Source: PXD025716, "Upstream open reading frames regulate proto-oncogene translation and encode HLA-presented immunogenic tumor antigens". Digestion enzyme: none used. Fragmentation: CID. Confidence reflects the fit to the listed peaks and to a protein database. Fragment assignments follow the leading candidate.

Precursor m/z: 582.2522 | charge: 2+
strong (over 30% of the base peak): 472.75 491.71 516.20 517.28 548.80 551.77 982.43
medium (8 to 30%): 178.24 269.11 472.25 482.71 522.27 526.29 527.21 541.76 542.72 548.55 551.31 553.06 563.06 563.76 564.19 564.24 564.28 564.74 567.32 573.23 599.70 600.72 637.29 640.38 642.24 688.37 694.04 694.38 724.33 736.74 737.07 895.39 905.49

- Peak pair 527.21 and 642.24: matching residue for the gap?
  The spacing of 115.03 matches aspartate (D), whose residue mass is 115.03.

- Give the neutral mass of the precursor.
  Applying (m/z − 1.00728) × 2 yields 1162.490 Da.

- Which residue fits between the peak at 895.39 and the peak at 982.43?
  A gap of 87.04 fits serine (S), residue mass 87.03.

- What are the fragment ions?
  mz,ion
269.11,y2 +SY
527.21,y5 +SGN
642.24,y6 +D
522.27,b5
637.29,b6 +D
724.33,b7 +S
895.39,b9 +GN
982.43,b10 +S
491.71,b10++
482.71,b10-H2O++

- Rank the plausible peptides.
  HAVDVDSGNSY
Assignment confidence: almost certain
Alternative assignments: n/a